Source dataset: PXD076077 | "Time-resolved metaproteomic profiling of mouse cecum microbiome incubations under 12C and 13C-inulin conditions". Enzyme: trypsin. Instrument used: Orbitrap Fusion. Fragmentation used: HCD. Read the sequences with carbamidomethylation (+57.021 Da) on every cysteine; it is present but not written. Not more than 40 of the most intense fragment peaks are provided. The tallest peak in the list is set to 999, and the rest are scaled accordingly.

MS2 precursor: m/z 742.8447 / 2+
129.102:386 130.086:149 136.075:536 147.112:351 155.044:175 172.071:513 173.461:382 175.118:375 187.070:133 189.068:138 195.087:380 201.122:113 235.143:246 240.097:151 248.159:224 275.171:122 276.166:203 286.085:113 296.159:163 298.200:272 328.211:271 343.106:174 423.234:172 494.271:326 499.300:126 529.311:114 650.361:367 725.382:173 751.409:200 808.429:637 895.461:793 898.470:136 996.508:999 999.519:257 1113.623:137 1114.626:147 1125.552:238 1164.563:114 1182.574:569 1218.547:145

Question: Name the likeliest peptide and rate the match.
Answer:
1. GNMGETSGTGVAFTR, 99%

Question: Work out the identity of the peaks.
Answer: 155.044 is b(2)-NH3 | 172.071 is b(2) | 175.118 is y(1) | 187.070 is GE internal | 189.068 is MG internal | 276.166 is y(2) | 286.085 is b(3)-NH3 | 343.106 is b(4)-NH3 | 423.234 is y(3) | 494.271 is y(4) | 650.361 is y(6) | 751.409 is y(7) | 808.429 is y(8) | 895.461 is y(9) | 996.508 is y(10) | 1125.552 is y(11) | 1164.563 is y(12)-H2O | 1182.574 is y(12)

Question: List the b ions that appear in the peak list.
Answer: b2.

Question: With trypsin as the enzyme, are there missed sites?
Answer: None were missed.

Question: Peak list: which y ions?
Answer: y1, y2, y3, y4, y6, y7, y8, y9, y10, y11 and y12.

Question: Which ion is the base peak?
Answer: The peak at m/z 996.508 belongs to y(10), i.e. the last 10 residues (TSGTGVAFTR), charge 1+.